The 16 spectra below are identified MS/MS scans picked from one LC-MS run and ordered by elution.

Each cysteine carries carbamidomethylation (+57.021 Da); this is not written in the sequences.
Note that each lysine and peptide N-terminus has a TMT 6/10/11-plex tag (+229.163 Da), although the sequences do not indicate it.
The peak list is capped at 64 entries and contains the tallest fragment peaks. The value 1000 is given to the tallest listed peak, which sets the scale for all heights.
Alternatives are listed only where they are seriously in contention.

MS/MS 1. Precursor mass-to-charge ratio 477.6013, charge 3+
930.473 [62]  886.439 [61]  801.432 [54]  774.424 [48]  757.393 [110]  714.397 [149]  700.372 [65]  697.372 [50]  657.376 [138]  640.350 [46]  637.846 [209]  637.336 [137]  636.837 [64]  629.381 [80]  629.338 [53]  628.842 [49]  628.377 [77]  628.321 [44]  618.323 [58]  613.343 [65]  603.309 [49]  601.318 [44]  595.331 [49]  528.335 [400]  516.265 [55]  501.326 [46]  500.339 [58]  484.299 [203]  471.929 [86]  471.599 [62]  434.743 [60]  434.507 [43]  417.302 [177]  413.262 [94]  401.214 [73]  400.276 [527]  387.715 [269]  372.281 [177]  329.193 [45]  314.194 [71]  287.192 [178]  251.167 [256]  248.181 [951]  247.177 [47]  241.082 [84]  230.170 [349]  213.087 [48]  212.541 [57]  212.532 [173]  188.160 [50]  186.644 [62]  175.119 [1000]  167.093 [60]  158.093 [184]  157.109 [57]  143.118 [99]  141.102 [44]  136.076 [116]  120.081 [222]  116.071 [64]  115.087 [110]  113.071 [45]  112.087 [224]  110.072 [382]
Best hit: GIQEGSEAVRR, probability 0.99
Explained peaks: 112.087 is immonium R-NH3; 157.109 is y1-H2O; 158.093 is y1-NH3; 175.119 is y1; 230.170 is tag ion; 251.167 is y4^2+; 287.192 is b1; 314.194 is y2-NH3; 372.281 is a2; 387.715 is y7^2+; 400.276 is b2; 413.262 is y3-NH3; 471.599 is precursor-H2O^3+; 471.929 is precursor-NH3^3+; 484.299 is y4-NH3; 500.339 is a3; 501.326 is y4; 516.265 is y9^2+; 528.335 is b3; 613.343 is y5-NH3; 628.842 is b10^2+; 629.381 is a4; 640.350 is b4-NH3; 657.376 is b4; 697.372 is b5-NH3; 700.372 is y6-NH3; 714.397 is b5; 757.393 is y7-NH3; 774.424 is y7; 801.432 is b6; 886.439 is y8-NH3; 930.473 is b7

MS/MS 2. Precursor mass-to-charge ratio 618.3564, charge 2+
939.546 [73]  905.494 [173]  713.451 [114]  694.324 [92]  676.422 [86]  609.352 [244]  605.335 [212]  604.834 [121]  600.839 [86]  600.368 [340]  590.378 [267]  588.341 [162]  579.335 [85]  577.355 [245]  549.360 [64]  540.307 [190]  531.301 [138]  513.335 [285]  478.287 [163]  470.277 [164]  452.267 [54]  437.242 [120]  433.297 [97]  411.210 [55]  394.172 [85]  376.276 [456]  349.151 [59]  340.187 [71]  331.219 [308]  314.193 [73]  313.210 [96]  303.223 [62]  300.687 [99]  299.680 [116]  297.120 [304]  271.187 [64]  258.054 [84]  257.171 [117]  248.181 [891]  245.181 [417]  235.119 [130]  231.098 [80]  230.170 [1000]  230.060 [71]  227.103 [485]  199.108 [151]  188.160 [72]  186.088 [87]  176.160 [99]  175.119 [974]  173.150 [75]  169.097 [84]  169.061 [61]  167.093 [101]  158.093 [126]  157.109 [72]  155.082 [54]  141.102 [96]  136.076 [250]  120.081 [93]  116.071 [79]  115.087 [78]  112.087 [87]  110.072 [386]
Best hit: TFVVGGDRR, probability 0.99
Explained peaks: 112.087 is immonium R-NH3; 120.081 is immonium F; 157.109 is y1-H2O; 158.093 is y1-NH3; 175.119 is y1; 230.170 is tag ion; 303.223 is a1; 313.210 is y2-H2O; 314.193 is y2-NH3; 331.219 is b1; 478.287 is b2; 531.301 is b8^2+; 549.360 is a3; 577.355 is b3; 609.352 is precursor-H2O^2+; 676.422 is b4; 905.494 is b7

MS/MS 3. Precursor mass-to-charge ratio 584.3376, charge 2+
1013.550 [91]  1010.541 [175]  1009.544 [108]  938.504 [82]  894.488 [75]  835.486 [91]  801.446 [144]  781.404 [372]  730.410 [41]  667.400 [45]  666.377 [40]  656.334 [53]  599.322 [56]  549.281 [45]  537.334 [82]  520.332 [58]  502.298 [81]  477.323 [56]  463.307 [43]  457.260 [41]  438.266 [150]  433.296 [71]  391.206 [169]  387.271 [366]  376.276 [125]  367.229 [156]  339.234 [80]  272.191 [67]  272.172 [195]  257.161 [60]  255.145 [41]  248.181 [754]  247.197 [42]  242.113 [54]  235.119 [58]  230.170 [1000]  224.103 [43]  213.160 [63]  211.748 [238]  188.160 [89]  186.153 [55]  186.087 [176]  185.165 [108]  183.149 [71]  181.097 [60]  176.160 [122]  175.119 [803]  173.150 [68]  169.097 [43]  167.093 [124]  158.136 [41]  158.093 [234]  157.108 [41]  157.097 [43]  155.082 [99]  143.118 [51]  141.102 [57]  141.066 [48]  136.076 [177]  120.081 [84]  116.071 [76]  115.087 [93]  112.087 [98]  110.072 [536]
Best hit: HAVEDLVR, probability 0.99
Explained peaks: 110.072 is immonium H; 112.087 is immonium R-NH3; 157.108 is y1-H2O; 158.093 is y1-NH3; 175.119 is y1; 230.170 is tag ion; 257.161 is y2-NH3; 339.234 is a1; 367.229 is b1; 387.271 is y3; 391.206 is b5^2+; 438.266 is b2; 502.298 is y4; 537.334 is b3; 666.377 is b4; 730.410 is y6; 781.404 is b5; 801.446 is y7; 894.488 is b6

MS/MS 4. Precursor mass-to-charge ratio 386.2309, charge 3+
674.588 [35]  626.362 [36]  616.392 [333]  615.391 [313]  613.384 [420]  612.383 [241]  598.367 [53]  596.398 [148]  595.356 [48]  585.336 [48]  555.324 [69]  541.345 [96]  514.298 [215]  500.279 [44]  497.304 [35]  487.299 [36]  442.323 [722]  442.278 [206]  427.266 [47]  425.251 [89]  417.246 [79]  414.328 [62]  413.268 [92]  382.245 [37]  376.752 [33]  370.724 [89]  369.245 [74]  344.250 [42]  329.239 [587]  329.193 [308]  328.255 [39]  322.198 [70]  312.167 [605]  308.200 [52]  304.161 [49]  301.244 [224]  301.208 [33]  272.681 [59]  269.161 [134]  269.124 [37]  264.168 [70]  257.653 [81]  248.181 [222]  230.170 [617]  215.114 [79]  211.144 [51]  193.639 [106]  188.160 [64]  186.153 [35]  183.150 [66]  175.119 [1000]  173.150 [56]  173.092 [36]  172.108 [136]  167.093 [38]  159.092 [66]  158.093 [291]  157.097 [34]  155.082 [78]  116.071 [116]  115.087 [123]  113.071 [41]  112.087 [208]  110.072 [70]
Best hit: RWAPIER, probability 0.99
Explained peaks: 112.087 is immonium R-NH3; 158.093 is y1-NH3; 159.092 is immonium W; 175.119 is y1; 193.639 is b1^2+; 230.170 is tag ion; 257.653 is y4^2+; 304.161 is y2; 322.198 is b3^2+; 370.724 is b4^2+; 417.246 is y3; 427.266 is b5^2+; 514.298 is y4; 555.324 is b2-NH3; 585.336 is y5; 615.391 is a3; 626.362 is b3-NH3

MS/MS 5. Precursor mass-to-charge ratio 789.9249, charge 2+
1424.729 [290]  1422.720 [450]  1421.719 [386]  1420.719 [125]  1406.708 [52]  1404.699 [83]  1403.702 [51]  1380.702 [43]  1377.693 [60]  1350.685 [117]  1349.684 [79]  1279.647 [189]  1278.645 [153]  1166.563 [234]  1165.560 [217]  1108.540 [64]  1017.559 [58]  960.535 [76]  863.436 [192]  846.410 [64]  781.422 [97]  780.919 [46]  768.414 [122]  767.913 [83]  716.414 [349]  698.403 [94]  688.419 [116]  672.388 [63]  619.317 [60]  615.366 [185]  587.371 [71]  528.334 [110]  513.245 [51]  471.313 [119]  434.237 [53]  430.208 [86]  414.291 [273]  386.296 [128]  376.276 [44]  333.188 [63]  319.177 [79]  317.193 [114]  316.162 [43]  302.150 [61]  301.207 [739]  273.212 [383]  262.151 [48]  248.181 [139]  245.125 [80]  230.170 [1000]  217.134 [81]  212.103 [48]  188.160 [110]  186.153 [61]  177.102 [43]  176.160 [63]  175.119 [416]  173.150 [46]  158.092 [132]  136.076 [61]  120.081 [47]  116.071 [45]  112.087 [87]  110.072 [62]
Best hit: ALGGSTPFGQTASR, probability 0.99
Explained peaks: 112.087 is immonium R-NH3; 120.081 is immonium F; 158.092 is y1-NH3; 175.119 is y1; 230.170 is tag ion; 245.125 is y2-NH3; 262.151 is y2; 273.212 is a1; 301.207 is b1; 302.150 is int PFG; 316.162 is y3-NH3; 333.188 is y3; 386.296 is a2; 414.291 is b2; 430.208 is int PFGQ; 434.237 is y4; 471.313 is b3; 528.334 is b4; 587.371 is a5; 615.366 is b5; 619.317 is y6; 688.419 is a6; 698.403 is b6-H2O; 716.414 is b6; 780.919 is precursor-H2O^2+; 846.410 is y8-NH3; 863.436 is y8; 960.535 is b8; 1017.559 is b9; 1108.540 is y11; 1165.560 is y12; 1166.563 is y12 isotope; 1278.645 is y13; 1279.647 is y13 isotope

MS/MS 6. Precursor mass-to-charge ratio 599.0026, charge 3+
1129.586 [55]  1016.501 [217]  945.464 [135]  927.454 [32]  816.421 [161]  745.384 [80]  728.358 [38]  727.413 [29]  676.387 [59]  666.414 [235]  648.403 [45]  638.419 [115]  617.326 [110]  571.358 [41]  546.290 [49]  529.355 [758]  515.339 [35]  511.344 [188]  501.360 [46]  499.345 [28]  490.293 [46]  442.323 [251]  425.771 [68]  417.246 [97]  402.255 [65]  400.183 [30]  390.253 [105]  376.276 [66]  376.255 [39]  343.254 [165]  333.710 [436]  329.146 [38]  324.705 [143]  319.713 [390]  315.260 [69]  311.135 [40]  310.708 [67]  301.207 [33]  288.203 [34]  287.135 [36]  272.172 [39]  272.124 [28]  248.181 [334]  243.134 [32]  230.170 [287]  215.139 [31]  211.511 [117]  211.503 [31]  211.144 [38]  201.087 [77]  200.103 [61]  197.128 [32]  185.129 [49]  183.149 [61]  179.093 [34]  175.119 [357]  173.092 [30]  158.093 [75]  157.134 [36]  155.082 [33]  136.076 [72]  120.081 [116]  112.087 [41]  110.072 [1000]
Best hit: IVSHLAEAQAELER, probability 0.99
Explained peaks: 110.072 is immonium H; 112.087 is immonium R-NH3; 157.134 is int LA-CO; 158.093 is y1-NH3; 173.092 is int AE-CO; 175.119 is y1; 185.129 is int LA; 200.103 is int AQ; 201.087 is int AE; 215.139 is int EL-CO; 230.170 is tag ion; 243.134 is int EL; 272.124 is int AEA; 287.135 is y2-NH3; 311.135 is int EAQ-H2O; 315.260 is a1; 324.705 is b4-H2O^2+; 329.146 is int EAQ; 333.710 is b4^2+; 343.254 is b1; 390.253 is b5^2+; 400.183 is int AEAQ; 417.246 is y3; 425.771 is b6^2+; 442.323 is b2; 490.293 is b7^2+; 501.360 is a3; 511.344 is b3-H2O; 529.355 is b3; 546.290 is y4; 617.326 is y5; 638.419 is a4; 648.403 is b4-H2O; 666.414 is b4; 728.358 is y6-NH3; 745.384 is y6; 816.421 is y7; 927.454 is y8-H2O; 945.464 is y8; 1016.501 is y9; 1129.586 is y10

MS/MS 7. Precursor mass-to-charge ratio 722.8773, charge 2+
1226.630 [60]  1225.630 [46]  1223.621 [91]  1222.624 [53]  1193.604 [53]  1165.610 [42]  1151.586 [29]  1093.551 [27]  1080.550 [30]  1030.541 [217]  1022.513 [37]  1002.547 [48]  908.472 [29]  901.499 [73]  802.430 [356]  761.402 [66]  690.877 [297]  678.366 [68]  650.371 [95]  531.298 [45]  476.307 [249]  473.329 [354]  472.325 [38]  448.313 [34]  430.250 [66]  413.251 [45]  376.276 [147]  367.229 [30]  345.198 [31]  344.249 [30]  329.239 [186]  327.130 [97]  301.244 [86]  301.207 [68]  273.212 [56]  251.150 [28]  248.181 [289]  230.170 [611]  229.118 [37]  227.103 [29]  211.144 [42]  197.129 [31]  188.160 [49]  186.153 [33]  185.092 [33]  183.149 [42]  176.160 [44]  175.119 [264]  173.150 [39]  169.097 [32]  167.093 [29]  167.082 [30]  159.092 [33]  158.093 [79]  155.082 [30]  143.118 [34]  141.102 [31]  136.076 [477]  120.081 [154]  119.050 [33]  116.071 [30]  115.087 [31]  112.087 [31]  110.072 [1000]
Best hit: AETFM[+15.9949]FNALR, probability 0.90
Explained peaks: 112.087 is immonium R-NH3; 120.081 is immonium F; 158.093 is y1-NH3; 175.119 is y1; 230.170 is tag ion; 273.212 is a1; 301.207 is b1; 430.250 is b2; 531.298 is b3; 650.371 is a4; 678.366 is b4; 690.877 is precursor-CH4SO^2+; 761.402 is b5-CH4SO; 908.472 is b6-CH4SO; 1022.513 is b7-CH4SO; 1080.550 is y9-CH4SO; 1093.551 is b8-CH4SO

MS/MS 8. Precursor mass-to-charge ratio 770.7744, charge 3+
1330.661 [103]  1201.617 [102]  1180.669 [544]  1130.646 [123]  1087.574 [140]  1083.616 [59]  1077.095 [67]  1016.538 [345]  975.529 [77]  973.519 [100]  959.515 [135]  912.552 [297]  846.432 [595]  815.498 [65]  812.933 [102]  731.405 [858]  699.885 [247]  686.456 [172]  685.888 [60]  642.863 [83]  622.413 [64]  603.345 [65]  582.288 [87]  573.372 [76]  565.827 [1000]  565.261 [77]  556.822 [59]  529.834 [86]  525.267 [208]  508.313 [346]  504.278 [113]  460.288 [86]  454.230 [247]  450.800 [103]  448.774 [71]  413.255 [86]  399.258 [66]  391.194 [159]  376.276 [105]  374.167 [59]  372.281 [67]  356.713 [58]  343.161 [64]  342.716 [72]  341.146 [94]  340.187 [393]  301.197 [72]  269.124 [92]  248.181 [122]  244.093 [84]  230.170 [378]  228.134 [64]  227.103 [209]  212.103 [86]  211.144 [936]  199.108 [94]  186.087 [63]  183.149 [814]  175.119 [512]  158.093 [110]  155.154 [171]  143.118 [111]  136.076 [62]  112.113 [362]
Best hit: AKLEDDPGNPELILTAR, probability 0.99
Explained peaks: 158.093 is y1-NH3; 175.119 is y1; 230.170 is tag ion; 269.124 is int PGN; 340.187 is int PEL; 341.146 is int NPE; 399.258 is int ILTA; 450.800 is b4^2+; 454.230 is int NPEL; 460.288 is y4; 508.313 is b5^2+; 556.822 is b6-H2O^2+; 565.827 is b6^2+; 573.372 is y5; 642.863 is b8^2+; 686.456 is y6; 699.885 is b9^2+; 812.933 is b11^2+; 815.498 is y7; 912.552 is y8; 1083.616 is y10; 1130.646 is b6; 1180.669 is y11

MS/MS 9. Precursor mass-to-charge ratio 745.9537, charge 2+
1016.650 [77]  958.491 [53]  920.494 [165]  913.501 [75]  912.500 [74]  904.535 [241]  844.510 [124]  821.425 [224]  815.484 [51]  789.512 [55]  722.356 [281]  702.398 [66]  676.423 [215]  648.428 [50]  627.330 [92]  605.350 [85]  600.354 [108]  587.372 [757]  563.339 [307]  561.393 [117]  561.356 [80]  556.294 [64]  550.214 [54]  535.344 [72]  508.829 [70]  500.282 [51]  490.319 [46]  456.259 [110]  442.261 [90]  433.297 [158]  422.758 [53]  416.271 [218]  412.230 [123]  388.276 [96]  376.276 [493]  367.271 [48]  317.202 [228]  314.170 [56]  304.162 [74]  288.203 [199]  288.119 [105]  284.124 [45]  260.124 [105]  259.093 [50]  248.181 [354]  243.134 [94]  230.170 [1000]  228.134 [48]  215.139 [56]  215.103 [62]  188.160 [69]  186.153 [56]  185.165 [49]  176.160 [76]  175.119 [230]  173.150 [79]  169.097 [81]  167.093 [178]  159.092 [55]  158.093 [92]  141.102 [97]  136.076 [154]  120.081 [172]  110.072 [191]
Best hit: SVFIIDPNK, probability 0.99
Explained peaks: 120.081 is immonium F; 230.170 is tag ion; 317.202 is b1; 376.276 is y1; 388.276 is a2; 416.271 is b2; 490.319 is y2; 535.344 is a3; 563.339 is b3; 587.372 is y3; 648.428 is a4; 676.423 is b4; 702.398 is y4; 789.512 is b5; 815.484 is y5; 904.535 is b6

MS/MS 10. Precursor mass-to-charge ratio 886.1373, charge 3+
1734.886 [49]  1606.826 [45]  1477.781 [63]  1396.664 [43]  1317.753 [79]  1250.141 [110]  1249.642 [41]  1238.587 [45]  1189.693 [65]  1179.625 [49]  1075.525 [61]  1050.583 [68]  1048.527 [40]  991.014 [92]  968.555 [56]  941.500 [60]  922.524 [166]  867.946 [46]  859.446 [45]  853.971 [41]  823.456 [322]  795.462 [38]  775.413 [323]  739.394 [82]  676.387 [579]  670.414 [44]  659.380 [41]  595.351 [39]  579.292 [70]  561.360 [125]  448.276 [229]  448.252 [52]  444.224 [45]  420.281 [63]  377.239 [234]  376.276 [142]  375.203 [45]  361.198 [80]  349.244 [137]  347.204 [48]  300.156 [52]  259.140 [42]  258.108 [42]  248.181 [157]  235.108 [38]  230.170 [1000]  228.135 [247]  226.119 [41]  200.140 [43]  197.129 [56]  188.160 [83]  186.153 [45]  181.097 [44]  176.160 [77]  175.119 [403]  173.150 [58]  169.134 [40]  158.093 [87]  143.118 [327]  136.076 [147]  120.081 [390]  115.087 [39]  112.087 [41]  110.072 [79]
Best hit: FALDFVQECGAGKPVMTATR, probability 0.99
Explained peaks: 112.087 is immonium R-NH3; 120.081 is immonium F; 158.093 is y1-NH3; 169.134 is int PV-CO; 175.119 is y1; 197.129 is int PV; 200.140 is int VQ-CO; 228.135 is int VQ; 230.170 is tag ion; 258.108 is int QE; 259.140 is y2-NH3; 300.156 is int ALD; 347.204 is y3; 349.244 is a1; 375.203 is int FVQ; 377.239 is b1; 420.281 is a2; 448.252 is y4; 448.276 is b2; 561.360 is b3; 579.292 is y5; 595.351 is y9^2+; 659.380 is y11^2+; 676.387 is b4; 739.394 is y12^2+; 775.413 is y7; 795.462 is a5; 823.456 is b5; 867.946 is y14^2+; 922.524 is b6; 941.500 is b13^2+; 991.014 is y16^2+; 1048.527 is y17^2+; 1050.583 is b7; 1179.625 is b8; 1189.693 is y9; 1317.753 is y11; 1477.781 is y12; 1606.826 is y13; 1734.886 is y14

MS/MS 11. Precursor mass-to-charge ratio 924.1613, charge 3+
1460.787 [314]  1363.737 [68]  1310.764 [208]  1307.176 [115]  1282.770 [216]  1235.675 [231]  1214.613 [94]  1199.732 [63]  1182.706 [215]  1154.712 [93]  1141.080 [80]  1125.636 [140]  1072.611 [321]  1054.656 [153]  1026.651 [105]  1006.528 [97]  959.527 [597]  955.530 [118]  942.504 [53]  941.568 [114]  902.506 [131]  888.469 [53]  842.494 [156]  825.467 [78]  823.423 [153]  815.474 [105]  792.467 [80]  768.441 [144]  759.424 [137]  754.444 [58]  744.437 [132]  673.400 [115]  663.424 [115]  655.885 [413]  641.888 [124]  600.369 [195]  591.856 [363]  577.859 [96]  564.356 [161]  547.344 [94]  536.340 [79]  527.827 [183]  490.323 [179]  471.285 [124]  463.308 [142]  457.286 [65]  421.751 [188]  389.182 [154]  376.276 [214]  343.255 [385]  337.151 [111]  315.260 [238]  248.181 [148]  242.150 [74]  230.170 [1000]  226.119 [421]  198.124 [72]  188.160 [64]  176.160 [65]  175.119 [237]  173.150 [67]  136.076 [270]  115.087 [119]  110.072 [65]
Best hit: LFGPDETASNRLDAVYEVTSK, probability 0.99
Explained peaks: 136.076 is immonium Y; 230.170 is tag ion; 315.260 is a1; 343.255 is b1; 376.276 is y1; 463.308 is y2; 490.323 is b2; 547.344 is b3; 564.356 is y3; 663.424 is y4; 759.424 is b5; 792.467 is y5; 823.423 is b13^2+; 888.469 is b6; 955.530 is y6; 1006.528 is y16^2+; 1125.636 is y8; 1141.080 is y19^2+; 1214.613 is y20^2+
Looks chimeric with: DRIVEVLQQPQYLGSAAGTVLQR, 3+, precursor 924.18. Ions: 175.119 is y1; 673.400 is y6; 744.437 is y7; 815.474 is y8; 842.494 is b5; 902.506 is y9; 941.568 is b6; 959.527 is y10; 1072.611 is y11; 1182.706 is b8; 1235.675 is y12; 1310.764 is b9; 1363.737 is y13; 1460.787 is y14

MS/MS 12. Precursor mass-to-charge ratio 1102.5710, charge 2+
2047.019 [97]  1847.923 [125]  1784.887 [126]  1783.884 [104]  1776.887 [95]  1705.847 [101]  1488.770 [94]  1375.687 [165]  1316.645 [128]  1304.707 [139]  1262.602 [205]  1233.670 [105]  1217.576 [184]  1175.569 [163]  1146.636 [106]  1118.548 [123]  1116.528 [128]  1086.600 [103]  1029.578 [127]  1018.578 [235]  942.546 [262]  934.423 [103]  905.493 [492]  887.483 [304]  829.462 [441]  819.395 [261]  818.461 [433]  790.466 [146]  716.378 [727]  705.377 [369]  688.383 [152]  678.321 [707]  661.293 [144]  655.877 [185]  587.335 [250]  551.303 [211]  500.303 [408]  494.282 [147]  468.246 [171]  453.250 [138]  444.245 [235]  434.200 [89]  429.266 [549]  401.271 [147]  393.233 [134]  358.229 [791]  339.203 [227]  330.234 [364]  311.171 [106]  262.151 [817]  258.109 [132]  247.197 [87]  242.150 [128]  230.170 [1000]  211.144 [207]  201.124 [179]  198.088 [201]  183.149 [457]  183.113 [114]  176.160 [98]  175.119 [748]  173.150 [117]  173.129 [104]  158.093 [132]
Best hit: QAASEILSGPITEPFSGDR, probability 0.99
Explained peaks: 158.093 is y1-NH3; 173.129 is int LS-CO; 175.119 is y1; 183.113 is int LS-H2O; 183.149 is int PI-CO; 201.124 is int LS; 211.144 is int PI; 230.170 is tag ion; 330.234 is a1; 358.229 is b1; 401.271 is a2; 429.266 is b2; 434.200 is y4; 500.303 is b3; 587.335 is b4; 661.293 is y6-NH3; 678.321 is y6; 688.383 is a5; 716.378 is b5; 829.462 is b6; 942.546 is b7; 1029.578 is b8; 1086.600 is b9; 1118.548 is y10; 1175.569 is y11; 1262.602 is y12; 1375.687 is y13; 1488.770 is y14

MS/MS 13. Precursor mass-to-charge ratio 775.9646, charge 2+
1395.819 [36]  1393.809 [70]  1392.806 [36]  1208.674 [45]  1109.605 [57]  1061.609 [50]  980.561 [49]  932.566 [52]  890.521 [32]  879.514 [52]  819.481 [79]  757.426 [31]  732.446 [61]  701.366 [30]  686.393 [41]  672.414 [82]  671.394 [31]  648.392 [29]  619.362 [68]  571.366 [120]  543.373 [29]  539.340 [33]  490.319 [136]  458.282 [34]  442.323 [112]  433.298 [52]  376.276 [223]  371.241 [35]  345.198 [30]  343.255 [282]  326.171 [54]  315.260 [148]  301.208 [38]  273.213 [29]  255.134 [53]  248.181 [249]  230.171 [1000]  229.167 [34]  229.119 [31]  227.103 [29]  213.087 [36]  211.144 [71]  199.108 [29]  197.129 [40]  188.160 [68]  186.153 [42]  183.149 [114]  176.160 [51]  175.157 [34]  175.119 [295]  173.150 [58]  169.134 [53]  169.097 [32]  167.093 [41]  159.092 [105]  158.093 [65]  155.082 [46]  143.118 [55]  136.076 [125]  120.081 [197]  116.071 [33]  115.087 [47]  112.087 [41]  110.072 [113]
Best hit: LVETFLENK, probability 0.99
Explained peaks: 120.081 is immonium F; 230.171 is tag ion; 315.260 is a1; 343.255 is b1; 376.276 is y1; 442.323 is b2; 490.319 is y2; 543.373 is a3; 571.366 is b3; 619.362 is y3; 672.414 is b4; 732.446 is y4; 819.481 is b5; 879.514 is y5; 932.566 is b6; 980.561 is y6; 1061.609 is b7; 1109.605 is y7; 1208.674 is y8

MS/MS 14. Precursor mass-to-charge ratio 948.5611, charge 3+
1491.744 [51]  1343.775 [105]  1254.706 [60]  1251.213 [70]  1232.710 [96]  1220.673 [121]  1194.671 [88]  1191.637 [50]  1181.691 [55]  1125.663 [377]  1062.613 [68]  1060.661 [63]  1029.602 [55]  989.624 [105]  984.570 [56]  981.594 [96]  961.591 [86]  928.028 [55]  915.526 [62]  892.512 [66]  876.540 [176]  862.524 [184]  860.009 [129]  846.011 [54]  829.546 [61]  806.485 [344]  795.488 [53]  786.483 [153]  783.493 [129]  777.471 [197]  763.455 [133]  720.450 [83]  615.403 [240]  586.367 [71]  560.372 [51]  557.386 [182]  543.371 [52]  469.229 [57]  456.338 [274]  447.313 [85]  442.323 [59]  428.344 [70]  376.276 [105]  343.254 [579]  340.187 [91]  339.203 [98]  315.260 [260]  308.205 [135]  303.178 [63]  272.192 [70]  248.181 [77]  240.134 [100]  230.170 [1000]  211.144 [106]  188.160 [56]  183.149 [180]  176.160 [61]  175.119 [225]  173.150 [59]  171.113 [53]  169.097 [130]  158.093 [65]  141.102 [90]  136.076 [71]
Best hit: LITYGVLAGDKEPIESIGLLGAR, probability 0.99
Explained peaks: 136.076 is immonium Y; 158.093 is y1-NH3; 171.113 is int IG; 175.119 is y1; 183.149 is int PI-CO; 211.144 is int PI; 230.170 is tag ion; 303.178 is y3; 315.260 is a1; 340.187 is int EPI; 343.254 is b1; 428.344 is a2; 456.338 is b2; 469.229 is int EPIE; 557.386 is b3; 586.367 is y6; 720.450 is b4; 777.471 is b5; 786.483 is y8; 795.488 is b11^2+; 806.485 is y13^2+; 860.009 is b12^2+; 876.540 is b6; 892.512 is y15^2+; 915.526 is y9; 928.028 is y16^2+; 984.570 is y17^2+; 989.624 is b7; 1029.602 is b15^2+; 1060.661 is b8; 1062.613 is y19^2+; 1125.663 is y11; 1194.671 is y21^2+; 1232.710 is b10; 1251.213 is y22^2+; 1254.706 is y12

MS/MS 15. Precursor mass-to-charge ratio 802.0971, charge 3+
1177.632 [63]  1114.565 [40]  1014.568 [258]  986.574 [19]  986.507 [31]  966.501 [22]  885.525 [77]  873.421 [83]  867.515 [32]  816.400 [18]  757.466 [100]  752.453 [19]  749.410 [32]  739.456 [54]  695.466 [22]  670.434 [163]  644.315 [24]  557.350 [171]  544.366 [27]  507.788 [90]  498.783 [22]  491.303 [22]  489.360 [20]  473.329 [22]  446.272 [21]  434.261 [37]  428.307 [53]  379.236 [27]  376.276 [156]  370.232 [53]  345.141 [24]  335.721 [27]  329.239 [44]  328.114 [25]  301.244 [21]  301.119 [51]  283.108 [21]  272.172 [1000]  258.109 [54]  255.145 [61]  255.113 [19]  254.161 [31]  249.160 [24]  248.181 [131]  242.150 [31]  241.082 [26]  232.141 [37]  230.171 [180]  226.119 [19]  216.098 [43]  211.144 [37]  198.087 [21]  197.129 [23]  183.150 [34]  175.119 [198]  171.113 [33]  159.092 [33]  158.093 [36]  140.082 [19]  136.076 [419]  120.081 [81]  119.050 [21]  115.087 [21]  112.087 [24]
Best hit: VVELSQEYLGAIGTAWADPR, probability 0.99
Explained peaks: 112.087 is immonium R-NH3; 136.076 is immonium Y; 158.093 is y1-NH3; 159.092 is immonium W; 171.113 is int LG; 175.119 is y1; 198.087 is int SQ-H2O; 216.098 is int SQ; 230.171 is tag ion; 242.150 is int LGA; 254.161 is y2-H2O; 255.145 is y2-NH3; 258.109 is int QE; 272.172 is y2; 301.244 is a1; 329.239 is b1; 345.141 is int SQE; 428.307 is b2; 557.350 is b3; 644.315 is y5; 670.434 is b4; 739.456 is b5-H2O; 757.466 is b5; 816.400 is y7; 867.515 is b6-H2O; 873.421 is y8; 885.525 is b6; 986.507 is y9; 986.574 is a7; 1014.568 is b7; 1114.565 is y11; 1177.632 is b8

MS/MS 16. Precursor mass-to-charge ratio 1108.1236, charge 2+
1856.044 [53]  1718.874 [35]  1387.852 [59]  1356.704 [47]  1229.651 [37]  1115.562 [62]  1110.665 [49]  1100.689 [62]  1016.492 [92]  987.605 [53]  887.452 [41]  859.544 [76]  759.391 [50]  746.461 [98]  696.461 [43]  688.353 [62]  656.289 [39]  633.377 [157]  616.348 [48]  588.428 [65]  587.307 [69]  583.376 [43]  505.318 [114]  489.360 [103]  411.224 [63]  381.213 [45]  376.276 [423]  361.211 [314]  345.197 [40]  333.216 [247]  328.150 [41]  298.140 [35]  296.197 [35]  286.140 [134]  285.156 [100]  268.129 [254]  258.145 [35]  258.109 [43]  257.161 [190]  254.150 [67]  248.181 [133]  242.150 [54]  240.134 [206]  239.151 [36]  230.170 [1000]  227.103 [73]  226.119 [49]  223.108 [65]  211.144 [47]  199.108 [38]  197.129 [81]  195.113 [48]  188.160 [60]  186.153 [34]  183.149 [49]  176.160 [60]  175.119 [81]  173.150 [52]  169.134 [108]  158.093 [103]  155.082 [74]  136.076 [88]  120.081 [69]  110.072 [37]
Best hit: MPETAQEVLQLIQEK, probability 0.99
Explained peaks: 230.170 is tag ion; 328.150 is int PET; 333.216 is a1; 361.211 is b1; 376.276 is y1; 505.318 is y2; 587.307 is b3; 616.348 is y3-NH3; 633.377 is y3; 656.289 is int PETAQE; 688.353 is b4; 746.461 is y4; 759.391 is b5; 859.544 is y5; 887.452 is b6; 987.605 is y6; 1016.492 is b7; 1100.689 is y7; 1115.562 is b8; 1356.704 is b10

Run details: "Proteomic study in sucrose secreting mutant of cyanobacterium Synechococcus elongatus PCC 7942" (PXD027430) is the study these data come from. The biological material was derived from Synechococcus elongatus PCC 7942 = FACHB-805. Sample details: strain: PCC 7942. Enzyme: trypsin. Note that the instrument was Q Exactive HF.